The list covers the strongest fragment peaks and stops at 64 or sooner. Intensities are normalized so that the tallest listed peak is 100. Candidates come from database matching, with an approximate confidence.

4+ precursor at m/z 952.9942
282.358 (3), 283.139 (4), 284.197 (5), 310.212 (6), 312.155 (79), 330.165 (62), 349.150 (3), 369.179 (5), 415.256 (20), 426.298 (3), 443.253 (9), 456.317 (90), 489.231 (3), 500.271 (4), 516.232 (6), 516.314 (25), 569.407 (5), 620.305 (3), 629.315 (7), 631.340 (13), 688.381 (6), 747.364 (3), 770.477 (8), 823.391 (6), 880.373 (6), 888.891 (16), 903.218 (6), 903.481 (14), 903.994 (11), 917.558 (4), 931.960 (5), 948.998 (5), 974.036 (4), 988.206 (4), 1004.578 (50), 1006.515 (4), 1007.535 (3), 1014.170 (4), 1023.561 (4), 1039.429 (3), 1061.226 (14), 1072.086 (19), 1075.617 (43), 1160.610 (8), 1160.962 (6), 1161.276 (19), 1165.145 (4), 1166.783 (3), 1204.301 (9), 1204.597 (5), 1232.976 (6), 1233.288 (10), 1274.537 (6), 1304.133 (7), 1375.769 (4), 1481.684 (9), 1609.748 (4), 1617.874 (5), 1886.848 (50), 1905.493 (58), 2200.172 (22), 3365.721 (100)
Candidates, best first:
* LSEIGEYGPKYEDKGPVTEVIEGDKASFNSLPVLK, very high
Modifications: none
Elemental formula: C172H270N40O57
Calculated monoisotopic mass: 3807.9459 Da
Protein match: Putative 3-octaprenyl-4-hydroxybenzoate carboxy-lyase (ubiD, A0A060HGZ2)
Protein positions: 111-145
Precursor neutral mass: 3807.948 Da
Peak labels:
282.358 3 ?
283.139 4 ?
284.197 5 ?
310.212 6 int. LPV
312.155 79 b3-H2O
330.165 62 b3
349.150 3 int. SFN
369.179 5 ?
415.256 20 a4
426.298 3 ?
443.253 9 b4
456.317 90 y4
489.231 3 ?
500.271 4 b5
516.232 6 ?
516.314 25 ?
569.407 5 y5
620.305 3 ?
629.315 7 b6
631.340 13 ?
688.381 6 y13++
747.364 3 ?
770.477 8 y7
823.391 6 ?
880.373 6 ?
888.891 16 ?
903.218 6 ?
903.481 14 ?
903.994 11 ?
917.558 4 y8
931.960 5 b17++
948.998 5 ?
974.036 4 y18++
988.206 4 ?
1004.578 50 y9
1006.515 4 y28+++
1007.535 3 ?
1014.170 4 ?
1023.561 4 y19++
1039.429 3 ?
1061.226 14 ?
1072.086 19 y20++
1075.617 43 y10
1160.610 8 y32+++
1160.962 6 ?
1161.276 19 ?
1165.145 4 ?
1166.783 3 ?
1204.301 9 ?
1204.597 5 ?
1232.976 6 ?
1233.288 10 ?
1274.537 6 ?
1304.133 7 ?
1375.769 4 y13
1481.684 9 b13
1609.748 4 b14
1617.874 5 y15
1886.848 50 ?
1905.493 58 ?
2200.172 22 y21
3365.721 100 ?

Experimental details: The biological material was derived from Nitrososphaera viennensis EN76. Conditions of this sample: strain: EN76; material: cells; treatment: copper limitation (TETA chelator); time: 13 days; extract: TRIzol protein extract. Digestion of the proteins employed trypsin. Source instrument: Q Exactive Plus. Peaks come from MaxQuant's processed lists, in which most multiply charged fragments are given as 1+.